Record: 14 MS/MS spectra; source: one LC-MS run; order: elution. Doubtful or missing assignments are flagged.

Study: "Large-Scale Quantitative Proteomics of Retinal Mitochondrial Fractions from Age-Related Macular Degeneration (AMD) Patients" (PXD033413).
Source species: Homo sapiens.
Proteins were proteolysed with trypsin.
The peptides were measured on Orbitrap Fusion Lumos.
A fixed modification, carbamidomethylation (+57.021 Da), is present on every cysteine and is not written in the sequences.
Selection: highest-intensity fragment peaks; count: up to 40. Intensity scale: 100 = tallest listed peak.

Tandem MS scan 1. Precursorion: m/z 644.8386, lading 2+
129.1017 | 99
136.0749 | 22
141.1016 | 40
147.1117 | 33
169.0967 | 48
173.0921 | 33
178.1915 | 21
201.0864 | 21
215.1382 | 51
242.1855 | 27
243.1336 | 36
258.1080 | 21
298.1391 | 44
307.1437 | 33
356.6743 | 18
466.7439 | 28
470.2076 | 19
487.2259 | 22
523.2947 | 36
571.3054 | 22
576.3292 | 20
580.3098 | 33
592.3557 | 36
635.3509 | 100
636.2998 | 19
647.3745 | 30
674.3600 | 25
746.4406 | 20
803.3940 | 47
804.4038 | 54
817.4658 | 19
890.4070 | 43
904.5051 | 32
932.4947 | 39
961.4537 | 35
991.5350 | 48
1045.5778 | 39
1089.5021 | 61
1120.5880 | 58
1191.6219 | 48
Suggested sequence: PAESSAVAATEKK
Estimated confidence: very high, 99%
Matched peaks:
- 129.1017: y1-H2O
- 141.1016: a2
- 147.1117: y1
- 169.0967: b2
- 298.1391: b3
- 576.3292: y5
- 647.3745: y6
- 746.4406: y7
- 817.4658: y8
- 904.5051: y9
- 991.5350: y10
- 1120.5880: y11
- 1191.6219: y12

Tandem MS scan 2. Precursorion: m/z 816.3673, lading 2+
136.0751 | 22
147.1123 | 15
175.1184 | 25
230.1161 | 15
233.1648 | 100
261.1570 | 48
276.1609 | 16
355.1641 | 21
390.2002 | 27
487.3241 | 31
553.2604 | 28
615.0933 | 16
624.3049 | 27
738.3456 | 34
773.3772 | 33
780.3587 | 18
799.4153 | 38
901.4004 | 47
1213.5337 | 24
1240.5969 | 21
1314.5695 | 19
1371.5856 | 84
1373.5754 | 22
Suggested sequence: IFGTD[-18.0106]SQYNAYNEK
Estimated confidence: moderate, 65%
Could also be: IFGTDS[-18.0106]QYNAYNEK (very low, 20%)
Matched peaks (best match):
- 136.0751: imm(Y)
- 147.1123: y1
- 233.1648: a2
- 261.1570: b2
- 276.1609: y2
- 390.2002: y3
- 553.2604: y4
- 624.3049: y5
- 738.3456: y6
- 901.4004: y7
- 1213.5337: y10
- 1314.5695: y11
- 1371.5856: y12

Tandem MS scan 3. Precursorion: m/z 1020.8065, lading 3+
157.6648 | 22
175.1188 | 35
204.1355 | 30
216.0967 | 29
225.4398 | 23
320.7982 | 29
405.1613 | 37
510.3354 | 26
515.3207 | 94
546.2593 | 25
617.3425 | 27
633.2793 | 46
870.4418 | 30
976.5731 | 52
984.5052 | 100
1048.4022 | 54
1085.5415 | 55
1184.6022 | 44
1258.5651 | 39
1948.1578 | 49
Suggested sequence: KEEGDASEDSPLSSASSQAVTPDEQPTLGK
Estimated confidence: low, 60%
Matched peaks:
- 204.1355: y2
- 216.0967: int(SQ)
- 515.3207: y5
- 984.5052: y9
- 1048.4022: b10
- 1085.5415: y10
- 1184.6022: y11
- 1258.5651: b12

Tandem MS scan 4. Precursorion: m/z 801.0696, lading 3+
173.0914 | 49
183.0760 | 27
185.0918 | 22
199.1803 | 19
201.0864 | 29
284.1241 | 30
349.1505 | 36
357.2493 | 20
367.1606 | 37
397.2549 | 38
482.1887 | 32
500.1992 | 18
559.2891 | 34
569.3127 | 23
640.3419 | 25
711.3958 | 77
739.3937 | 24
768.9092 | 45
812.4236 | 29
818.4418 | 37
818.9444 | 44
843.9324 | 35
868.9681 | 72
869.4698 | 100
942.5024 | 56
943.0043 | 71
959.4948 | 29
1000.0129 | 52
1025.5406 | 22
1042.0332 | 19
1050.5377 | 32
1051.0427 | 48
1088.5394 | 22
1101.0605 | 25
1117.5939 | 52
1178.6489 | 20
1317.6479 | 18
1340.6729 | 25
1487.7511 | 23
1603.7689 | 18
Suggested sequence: unidentified

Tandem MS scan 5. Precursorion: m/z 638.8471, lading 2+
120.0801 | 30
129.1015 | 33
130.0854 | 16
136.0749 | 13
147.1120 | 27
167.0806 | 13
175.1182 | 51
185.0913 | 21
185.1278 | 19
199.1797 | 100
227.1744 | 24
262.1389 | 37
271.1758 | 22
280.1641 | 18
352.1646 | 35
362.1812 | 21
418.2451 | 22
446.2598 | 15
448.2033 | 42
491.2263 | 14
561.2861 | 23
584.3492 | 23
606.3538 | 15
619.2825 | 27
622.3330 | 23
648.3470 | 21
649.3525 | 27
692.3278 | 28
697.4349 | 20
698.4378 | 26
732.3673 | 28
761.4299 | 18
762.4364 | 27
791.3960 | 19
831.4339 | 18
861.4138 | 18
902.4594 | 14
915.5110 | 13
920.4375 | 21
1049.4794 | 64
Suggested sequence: [-18.0106]-ELHEQLVALDK
Estimated confidence: moderate, 70%
Matched peaks:
- 129.1015: y1-H2O
- 130.0854: y1-NH3
- 147.1120: y1
- 262.1389: y2
- 362.1812: b3
- 446.2598: y4
- 491.2263: b4
- 619.2825: b5
- 732.3673: b6
- 831.4339: b7
- 915.5110: y8

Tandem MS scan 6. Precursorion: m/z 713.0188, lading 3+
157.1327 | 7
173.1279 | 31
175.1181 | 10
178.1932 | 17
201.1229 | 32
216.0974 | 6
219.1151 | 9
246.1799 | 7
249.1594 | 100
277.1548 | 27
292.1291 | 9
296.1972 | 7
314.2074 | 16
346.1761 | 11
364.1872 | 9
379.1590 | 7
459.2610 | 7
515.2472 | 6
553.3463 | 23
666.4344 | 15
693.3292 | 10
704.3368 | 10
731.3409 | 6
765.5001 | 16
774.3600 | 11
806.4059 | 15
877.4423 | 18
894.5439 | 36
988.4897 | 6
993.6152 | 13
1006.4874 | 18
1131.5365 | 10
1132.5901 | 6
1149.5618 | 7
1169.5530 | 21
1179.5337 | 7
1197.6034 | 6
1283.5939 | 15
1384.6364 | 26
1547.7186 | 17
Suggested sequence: YISLIYTNYEAGKD[-18.0106]DYVK
Estimated confidence: low, 45%
Could also be: YISLIYTNYEAGKDD[-18.0106]YVK (low, 45%)
Matched peaks (best match):
- 173.1279: int(IS-CO)
- 201.1229: int(IS)
- 216.0974: int(TN)
- 246.1799: y2
- 249.1594: a2
- 277.1548: b2
- 296.1972: int(ISL-H2O)
- 314.2074: int(ISL)
- 346.1761: b3-H2O
- 364.1872: b3
- 379.1590: int(YTN)
- 459.2610: b4-H2O
- 774.3600: y13 2+
- 806.4059: y7
- 877.4423: y8
- 1006.4874: y9
- 1169.5530: y10
- 1283.5939: y11
- 1384.6364: y12
- 1547.7186: y13

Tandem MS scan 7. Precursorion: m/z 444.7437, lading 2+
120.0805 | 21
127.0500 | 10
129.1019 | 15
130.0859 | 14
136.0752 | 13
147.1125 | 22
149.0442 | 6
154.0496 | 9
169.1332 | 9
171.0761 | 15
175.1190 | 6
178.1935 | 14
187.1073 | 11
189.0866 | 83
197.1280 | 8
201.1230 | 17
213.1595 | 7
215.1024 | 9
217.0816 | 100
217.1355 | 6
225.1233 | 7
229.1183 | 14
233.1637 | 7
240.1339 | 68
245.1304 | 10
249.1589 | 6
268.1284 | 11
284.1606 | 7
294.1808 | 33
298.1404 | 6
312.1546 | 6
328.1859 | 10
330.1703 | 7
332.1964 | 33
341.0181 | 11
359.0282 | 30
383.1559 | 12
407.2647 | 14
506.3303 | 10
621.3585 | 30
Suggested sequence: N[-17.0265]GLDVLFK
Estimated confidence: moderate, 70%
Matched peaks:
- 120.0805: imm(F)
- 127.0500: a2
- 129.1019: y1-H2O
- 130.0859: y1-NH3
- 147.1125: y1
- 240.1339: a3
- 268.1284: b3
- 294.1808: y2
- 328.1859: int(LDV)
- 383.1559: b4
- 407.2647: y3
- 506.3303: y4
- 621.3585: y5

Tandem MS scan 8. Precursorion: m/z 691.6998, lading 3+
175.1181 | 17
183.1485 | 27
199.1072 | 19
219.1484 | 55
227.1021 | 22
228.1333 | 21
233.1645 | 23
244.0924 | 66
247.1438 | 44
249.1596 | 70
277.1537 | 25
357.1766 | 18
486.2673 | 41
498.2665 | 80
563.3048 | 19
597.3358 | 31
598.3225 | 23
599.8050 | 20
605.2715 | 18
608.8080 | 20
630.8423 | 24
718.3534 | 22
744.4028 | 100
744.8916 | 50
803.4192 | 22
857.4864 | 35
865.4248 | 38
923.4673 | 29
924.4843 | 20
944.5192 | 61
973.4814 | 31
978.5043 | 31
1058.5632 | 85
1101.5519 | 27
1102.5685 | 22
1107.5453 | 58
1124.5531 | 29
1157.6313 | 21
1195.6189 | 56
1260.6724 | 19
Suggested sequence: KVFENFLHNSIFVPRPE
Estimated confidence: very high, 99%
Matched peaks:
- 219.1484: int(VF-CO)
- 227.1021: y2-H2O
- 244.0924: int(EN)
- 247.1438: int(VF)
- 486.2673: b4-H2O
- 498.2665: y4
- 597.3358: y5
- 599.8050: b10-H2O 2+
- 608.8080: b10 2+
- 744.4028: y6
- 857.4864: y7
- 923.4673: y15 2+
- 944.5192: y8
- 1058.5632: y9
- 1195.6189: y10

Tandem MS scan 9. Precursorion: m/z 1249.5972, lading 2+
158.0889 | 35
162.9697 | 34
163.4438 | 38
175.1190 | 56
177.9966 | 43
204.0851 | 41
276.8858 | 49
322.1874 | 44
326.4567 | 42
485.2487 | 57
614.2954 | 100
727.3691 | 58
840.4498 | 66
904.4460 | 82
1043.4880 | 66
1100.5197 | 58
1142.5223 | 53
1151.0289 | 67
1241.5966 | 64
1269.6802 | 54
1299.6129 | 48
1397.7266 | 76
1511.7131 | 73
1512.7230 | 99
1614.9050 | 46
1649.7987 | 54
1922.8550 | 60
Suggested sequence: VVTNYNSAHDQ[+0.9840]NSNLLIEYFR
Estimated confidence: low, 40%
Could also be: VVTNYNSAHDQN[+0.9840]SNLLIEYFR (very low, 35%); VVTNYNSAHDQNSN[+0.9840]LLIEYFR (very low, 25%)
Matched peaks (best match):
- 175.1190: y1
- 322.1874: y2
- 485.2487: y3
- 614.2954: y4
- 727.3691: y5
- 840.4498: y6
- 904.4460: y15 2+
- 1397.7266: y11
- 1512.7230: y12
- 1649.7987: y13

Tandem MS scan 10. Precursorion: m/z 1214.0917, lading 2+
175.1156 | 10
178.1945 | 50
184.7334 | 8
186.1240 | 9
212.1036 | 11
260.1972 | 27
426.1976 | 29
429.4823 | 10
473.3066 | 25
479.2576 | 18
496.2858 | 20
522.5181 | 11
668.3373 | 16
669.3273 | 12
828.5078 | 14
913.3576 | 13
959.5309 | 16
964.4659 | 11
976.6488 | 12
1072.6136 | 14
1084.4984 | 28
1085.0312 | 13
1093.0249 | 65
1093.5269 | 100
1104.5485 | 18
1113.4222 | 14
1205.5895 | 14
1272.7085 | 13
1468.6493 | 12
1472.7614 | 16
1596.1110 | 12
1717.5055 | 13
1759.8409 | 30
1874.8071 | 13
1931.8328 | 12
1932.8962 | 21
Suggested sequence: KNPGVGN[+0.9840]GDDEAAELMQQVNVLK
Estimated confidence: high, 90%
Matched peaks:
- 212.1036: int(NP)
- 260.1972: y2
- 426.1976: int(PGVGN[+0.9840])
- 473.3066: y4
- 479.2576: b5-NH3
- 496.2858: b5
- 668.3373: b7
- 959.5309: y8
- 1072.6136: y9
- 1084.4984: b21 2+
- 1093.0249: y21 2+
- 1093.5269: y21 2+ M+1
- 1205.5895: prec-NH3 2+
- 1272.7085: y11
- 1468.6493: b15
- 1472.7614: y13
- 1759.8409: y16

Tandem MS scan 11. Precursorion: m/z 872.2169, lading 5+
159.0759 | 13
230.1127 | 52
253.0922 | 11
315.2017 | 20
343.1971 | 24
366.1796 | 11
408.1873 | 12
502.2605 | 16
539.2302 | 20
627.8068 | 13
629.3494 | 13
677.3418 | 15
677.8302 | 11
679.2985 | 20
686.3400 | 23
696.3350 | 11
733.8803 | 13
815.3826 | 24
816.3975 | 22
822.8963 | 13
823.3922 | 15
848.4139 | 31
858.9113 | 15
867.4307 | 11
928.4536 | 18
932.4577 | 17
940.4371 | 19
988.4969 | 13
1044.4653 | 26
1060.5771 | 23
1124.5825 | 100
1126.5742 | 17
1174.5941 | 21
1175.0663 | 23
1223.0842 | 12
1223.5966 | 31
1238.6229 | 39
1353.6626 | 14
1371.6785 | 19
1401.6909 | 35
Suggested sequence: DHLPPPEEEPLVLMCGPPPMIQYACLPNLDHVGHPTER selected as M+1
Estimated confidence: low, 50%
Could also be: DHLPPPEEEPLVLMCGPPPMIQ[+0.9840]YACLPNLDHVGHPTER (very low, 5%)
Matched peaks (best match):
- 253.0922: b2
- 366.1796: b3
- 502.2605: y4
- 627.8068: b11 2+
- 677.3418: b12 2+
- 677.8302: y12-NH3 2+
- 686.3400: y12 2+
- 696.3350: y6
- 733.8803: b13 2+
- 822.8963: y14 2+
- 823.3922: y14 2+ M+1
- 932.4577: y8
- 1044.4653: b9
- 1223.0842: y21 2+
- 1223.5966: y21 2+ M+1
- 1353.6626: b12
- 1371.6785: y12

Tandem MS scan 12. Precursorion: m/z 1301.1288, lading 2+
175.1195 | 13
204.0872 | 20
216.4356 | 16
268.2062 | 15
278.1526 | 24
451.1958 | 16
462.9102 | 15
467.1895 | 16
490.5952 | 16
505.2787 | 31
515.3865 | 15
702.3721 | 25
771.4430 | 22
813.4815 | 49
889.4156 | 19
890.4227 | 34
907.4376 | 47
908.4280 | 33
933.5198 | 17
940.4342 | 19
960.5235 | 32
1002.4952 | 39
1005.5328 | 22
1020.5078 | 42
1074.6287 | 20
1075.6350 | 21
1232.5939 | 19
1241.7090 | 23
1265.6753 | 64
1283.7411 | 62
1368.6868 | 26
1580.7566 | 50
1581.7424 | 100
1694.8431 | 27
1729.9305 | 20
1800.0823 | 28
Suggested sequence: AFSYLSHTIPDFTDNCLINIMK selected as M+1
Estimated confidence: high, 90%
Matched peaks:
- 278.1526: y2
- 451.1958: b4-H2O
- 505.2787: y4
- 889.4156: b8-H2O
- 890.4227: b8-H2O M+1
- 907.4376: b8
- 1002.4952: b9-H2O
- 1005.5328: y8
- 1020.5078: b9
- 1232.5939: b11
- 1368.6868: y11
- 1580.7566: y13

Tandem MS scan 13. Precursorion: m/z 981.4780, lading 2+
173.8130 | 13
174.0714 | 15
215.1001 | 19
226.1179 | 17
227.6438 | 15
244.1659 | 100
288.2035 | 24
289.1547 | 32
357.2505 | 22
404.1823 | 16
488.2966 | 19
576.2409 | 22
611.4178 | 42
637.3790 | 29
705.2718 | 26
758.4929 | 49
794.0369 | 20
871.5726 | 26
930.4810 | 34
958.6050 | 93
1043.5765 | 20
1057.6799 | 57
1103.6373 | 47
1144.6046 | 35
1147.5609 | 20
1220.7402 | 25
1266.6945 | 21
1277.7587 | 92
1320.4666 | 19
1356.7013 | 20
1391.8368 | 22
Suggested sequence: [+27.9949]-FLDGDELTLADCNLLPK
Estimated confidence: high, 90%
Matched peaks:
- 244.1659: y2
- 289.1547: b2
- 357.2505: y3
- 404.1823: b3
- 705.2718: b6
- 930.4810: y8
- 1144.6046: y10

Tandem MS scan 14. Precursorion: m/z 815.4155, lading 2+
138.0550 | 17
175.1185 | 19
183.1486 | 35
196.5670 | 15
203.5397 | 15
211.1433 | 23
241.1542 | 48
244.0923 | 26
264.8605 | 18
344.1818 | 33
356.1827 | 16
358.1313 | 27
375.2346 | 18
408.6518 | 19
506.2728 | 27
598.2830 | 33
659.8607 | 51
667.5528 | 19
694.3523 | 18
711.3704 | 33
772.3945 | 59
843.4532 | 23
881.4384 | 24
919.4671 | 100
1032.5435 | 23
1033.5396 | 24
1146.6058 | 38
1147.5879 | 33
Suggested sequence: [+27.9949]-LVDQNIFSFYLSR
Estimated confidence: high, 85%
Matched peaks:
- 175.1185: y1
- 241.1542: b2
- 244.0923: int(DQ)
- 356.1827: b3
- 375.2346: y3
- 598.2830: b5
- 694.3523: b6-NH3
- 711.3704: b6
- 772.3945: y6
- 919.4671: y7
- 1032.5435: y8
- 1033.5396: y8 M+1
- 1146.6058: y9